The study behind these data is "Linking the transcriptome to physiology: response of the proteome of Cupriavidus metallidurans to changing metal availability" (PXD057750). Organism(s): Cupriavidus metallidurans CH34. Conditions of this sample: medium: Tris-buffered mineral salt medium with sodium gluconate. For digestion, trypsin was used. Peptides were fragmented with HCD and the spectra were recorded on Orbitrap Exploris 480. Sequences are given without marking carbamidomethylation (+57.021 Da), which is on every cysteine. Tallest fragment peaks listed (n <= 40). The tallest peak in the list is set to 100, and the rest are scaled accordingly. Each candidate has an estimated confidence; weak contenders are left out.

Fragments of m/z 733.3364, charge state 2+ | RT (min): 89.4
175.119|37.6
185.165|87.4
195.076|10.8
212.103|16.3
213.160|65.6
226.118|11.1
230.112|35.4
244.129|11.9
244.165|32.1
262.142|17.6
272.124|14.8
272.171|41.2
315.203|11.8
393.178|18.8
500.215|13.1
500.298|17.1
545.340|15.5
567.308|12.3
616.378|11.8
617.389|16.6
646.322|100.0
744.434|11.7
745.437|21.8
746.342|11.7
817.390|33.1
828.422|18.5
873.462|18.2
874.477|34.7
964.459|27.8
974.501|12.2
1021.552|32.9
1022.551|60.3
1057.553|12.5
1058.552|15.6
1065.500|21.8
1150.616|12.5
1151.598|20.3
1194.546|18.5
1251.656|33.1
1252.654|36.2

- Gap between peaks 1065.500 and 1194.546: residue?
  Between the peaks lies a gap of 129.046, matching glutamate (E), for which the residue mass is 129.043.

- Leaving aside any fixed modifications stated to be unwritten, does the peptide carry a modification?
  No reportable modification.

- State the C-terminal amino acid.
  Arginine, symbol R.

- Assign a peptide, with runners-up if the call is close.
  DGVETFAMDVEPR
Est. probability: 0.99

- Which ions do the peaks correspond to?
  175.119: y1 | 244.129: a3 | 272.124: b3 | 272.171: y2 | 746.342: y6 | 817.390: y7 | 964.459: y8 | 1065.500: y9 | 1194.546: y10

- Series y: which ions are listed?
  y1, y2, y6, y7, y8, y9 and y10.